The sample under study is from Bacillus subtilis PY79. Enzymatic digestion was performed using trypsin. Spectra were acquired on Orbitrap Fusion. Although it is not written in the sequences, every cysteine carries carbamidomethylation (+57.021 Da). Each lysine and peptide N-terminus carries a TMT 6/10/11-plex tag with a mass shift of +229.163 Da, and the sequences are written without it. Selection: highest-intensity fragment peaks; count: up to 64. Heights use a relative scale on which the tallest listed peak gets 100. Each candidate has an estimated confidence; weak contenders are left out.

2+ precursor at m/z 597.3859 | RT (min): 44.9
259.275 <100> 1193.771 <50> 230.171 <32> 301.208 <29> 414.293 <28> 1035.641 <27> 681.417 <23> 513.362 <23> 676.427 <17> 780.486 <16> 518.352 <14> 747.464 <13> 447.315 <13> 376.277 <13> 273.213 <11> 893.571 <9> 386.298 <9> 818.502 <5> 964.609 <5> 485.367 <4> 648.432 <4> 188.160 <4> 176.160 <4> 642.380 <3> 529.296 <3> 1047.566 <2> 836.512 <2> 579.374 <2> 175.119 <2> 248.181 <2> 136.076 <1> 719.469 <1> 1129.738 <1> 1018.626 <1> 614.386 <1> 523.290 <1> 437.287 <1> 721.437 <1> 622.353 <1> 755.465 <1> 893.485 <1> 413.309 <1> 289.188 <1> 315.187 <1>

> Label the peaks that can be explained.
y_1: 376.277
y_2: 447.315
y_3: 518.352
y_4: 681.417
y_5: 780.486
y_6: 893.571
b_1: 301.208
b_2: 414.293
b_3: 513.362
b_4: 676.427
b_5: 747.464
b_6: 818.502
a_1: 273.213
a_2: 386.298
a_3: 485.367
a_4: 648.432
a_5: 719.469
parent: 1193.771
imm. Y: 136.076
tag ion: 230.171

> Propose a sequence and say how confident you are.
#1 AIVYAAK [good]

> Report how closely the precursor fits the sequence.
Referenced to the computed m/z of 597.3865, the error is -1.1 ppm.

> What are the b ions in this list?
b1, b2, b3, b4, b5 and b6.

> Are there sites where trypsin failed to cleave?
Count: 0.

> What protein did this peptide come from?
Uncharacterized protein YxbC (yxbC, P46327), residues 131 to 137.